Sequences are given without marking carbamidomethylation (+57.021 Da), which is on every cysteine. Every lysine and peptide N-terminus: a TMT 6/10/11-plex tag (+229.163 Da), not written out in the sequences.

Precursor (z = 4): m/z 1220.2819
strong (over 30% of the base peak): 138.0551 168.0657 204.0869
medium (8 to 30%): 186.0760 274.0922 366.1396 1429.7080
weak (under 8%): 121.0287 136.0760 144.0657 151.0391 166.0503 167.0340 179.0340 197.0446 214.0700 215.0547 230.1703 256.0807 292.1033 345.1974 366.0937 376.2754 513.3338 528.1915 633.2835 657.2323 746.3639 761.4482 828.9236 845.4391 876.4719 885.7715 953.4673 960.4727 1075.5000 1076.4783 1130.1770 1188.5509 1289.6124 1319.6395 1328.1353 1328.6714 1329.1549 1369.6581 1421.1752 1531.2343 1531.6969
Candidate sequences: {"DQCIVDDITYNVNDTFHK plus an N-glycan near 2223 Da; its composition is open": "fairly high, 90%"}
Ion assignments: immonium Y at 136.08; HexNAc fragment at 138.06; HexNAc fragment at 144.07; HexNAc-2H2O at 168.07; HexNAc-H2O at 186.08; HexNAc at 204.09; tag ion at 230.17; b1 at 345.20; HexHexNAc at 366.14; y1 at 376.28; y2 at 513.33; Hex2HexNAc at 528.19; b3 at 633.28; b4 at 746.36; y4 at 761.45; b5 at 845.44; y5 at 876.47; Y0³⁺ at 885.77; Y1³⁺ at 953.47; b6 at 960.47; b7 at 1075.50; b9 at 1289.61; Y0²⁺ at 1328.14; Y1²⁺ at 1429.71; Y2²⁺ at 1531.23

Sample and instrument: The sample under study is from Felis catus. The study looks for serum protein biomarkers of feline primary cardiomyopathy with congestive heart failure. Serum from cats with cardiomyopathy and congestive heart failure, cats with asymptomatic cardiomyopathy and healthy cats was compared by TMT-based quantitative proteomics. Each run is a TMT sixplex pool of five samples plus a pooled internal standard. Experimental condition: material: serum. The digestion used trypsin. Note that the instrument was Q Exactive.